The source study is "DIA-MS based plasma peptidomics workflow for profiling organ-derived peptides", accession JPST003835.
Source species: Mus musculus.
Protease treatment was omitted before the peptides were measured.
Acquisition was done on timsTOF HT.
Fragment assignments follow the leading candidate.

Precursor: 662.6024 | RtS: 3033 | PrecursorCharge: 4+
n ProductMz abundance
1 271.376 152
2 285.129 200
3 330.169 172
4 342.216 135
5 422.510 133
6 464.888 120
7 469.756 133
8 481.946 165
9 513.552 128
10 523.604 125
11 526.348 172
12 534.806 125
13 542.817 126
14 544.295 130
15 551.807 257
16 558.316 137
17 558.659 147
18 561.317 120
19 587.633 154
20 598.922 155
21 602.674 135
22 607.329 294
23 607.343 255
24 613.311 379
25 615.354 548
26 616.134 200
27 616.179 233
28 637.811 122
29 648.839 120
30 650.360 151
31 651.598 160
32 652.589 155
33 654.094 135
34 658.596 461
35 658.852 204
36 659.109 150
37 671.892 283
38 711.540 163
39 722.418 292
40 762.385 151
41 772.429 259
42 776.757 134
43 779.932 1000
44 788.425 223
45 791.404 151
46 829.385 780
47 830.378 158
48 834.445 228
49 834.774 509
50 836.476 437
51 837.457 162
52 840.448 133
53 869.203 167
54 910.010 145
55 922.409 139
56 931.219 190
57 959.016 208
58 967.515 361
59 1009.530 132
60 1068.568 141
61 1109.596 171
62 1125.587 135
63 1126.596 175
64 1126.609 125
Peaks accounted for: y11^2 615.354, y12^2 +I 671.892, y13^2 +T 722.418, y13^3 481.946, y14^2 +D 779.932, y15^2 +L 836.476, y16^2 +F 910.010, y17^2 +D 967.515, y19^2 +TT 1068.568, y20^2 +N 1125.587, y21^3 +L 788.425, y22^3 +F 837.457, b5 613.311, b7 +TD 829.385, b22^3 834.445, y17-NH3^2 959.016, y18-NH3^2 1009.530, int. LDT 330.169, b22^3 iso1 834.774
Candidate: HFLNTTDFLDTIKSNLDRALGKQ
Reliability: almost certain, 99%
Mods: none
Monoisotopic mass: 2646.3766 Da
Backbone bonds with an ion: 13 of 22
Order not shown by the fragments: K13-K22